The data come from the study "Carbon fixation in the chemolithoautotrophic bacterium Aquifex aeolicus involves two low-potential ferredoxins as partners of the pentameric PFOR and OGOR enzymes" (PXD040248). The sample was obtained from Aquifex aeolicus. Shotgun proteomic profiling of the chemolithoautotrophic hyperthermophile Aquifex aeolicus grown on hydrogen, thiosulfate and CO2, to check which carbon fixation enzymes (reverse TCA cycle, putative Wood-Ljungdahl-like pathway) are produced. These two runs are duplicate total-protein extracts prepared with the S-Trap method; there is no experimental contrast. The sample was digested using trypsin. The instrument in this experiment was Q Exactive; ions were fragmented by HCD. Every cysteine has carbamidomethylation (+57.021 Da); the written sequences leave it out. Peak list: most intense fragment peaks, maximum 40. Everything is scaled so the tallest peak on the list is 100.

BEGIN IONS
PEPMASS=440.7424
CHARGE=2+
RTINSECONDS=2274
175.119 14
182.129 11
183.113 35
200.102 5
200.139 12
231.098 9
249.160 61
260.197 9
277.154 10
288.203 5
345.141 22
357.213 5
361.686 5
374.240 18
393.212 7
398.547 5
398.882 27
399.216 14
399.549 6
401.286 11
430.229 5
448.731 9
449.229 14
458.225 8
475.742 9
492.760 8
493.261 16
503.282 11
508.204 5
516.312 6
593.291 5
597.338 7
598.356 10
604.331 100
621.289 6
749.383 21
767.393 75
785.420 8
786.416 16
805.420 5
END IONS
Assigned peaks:
internal-TE 231.10
a2 249.16
y2 260.20
b2 277.15
internal-TEN 345.14
y3-NH3 357.21
y3 374.24
internal-TENL 458.23
y4 503.28
internal-YTEN 508.20
a5 593.29
y5 604.33
b5 621.29
y6-H2O 749.38
y6 767.39
Top hit: IYTENLK
Chance of being right: 0.99
Also possible: none
Modifications: none | Calculated mass: 879.4702 Da | Precursor error: +0.1 ppm | Share of listed intensity explained: 57% | Bonds covered: 5 of 6 | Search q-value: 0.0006 | Protein: Transcriptional regulator (DegT/DnrJ/Eryc1 family) (degT, O67617) | Position in protein: 246-252 | Taxon: Aquifex aeolicus | Order not shown by the fragments: L6-K7